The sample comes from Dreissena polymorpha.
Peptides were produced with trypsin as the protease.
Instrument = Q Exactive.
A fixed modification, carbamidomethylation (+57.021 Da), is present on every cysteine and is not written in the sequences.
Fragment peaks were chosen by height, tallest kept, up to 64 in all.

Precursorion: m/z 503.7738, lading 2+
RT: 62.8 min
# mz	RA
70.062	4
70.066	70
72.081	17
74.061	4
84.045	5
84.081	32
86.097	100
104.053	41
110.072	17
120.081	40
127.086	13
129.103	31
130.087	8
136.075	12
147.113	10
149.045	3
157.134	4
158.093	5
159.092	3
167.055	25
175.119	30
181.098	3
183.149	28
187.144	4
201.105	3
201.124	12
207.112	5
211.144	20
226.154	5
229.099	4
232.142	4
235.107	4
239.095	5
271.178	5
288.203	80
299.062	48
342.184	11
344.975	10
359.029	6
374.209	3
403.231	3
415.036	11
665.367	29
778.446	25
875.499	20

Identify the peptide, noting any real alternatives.
- MPLYVDIR [0.99]

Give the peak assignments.
175.119 y1; 288.203 y2; 403.231 y3; 665.367 y5; 778.446 y6; 875.499 y7; 229.099 b2; 342.184 b3; 158.093 y1-NH3; 271.178 y2-NH3; 201.105 a2; 183.149 int(PL-CO); 211.144 int(PL); 374.209 int(PLY); 70.066 imm P; 72.081 imm V; 86.097 imm L/I; 104.053 imm M; 136.075 imm Y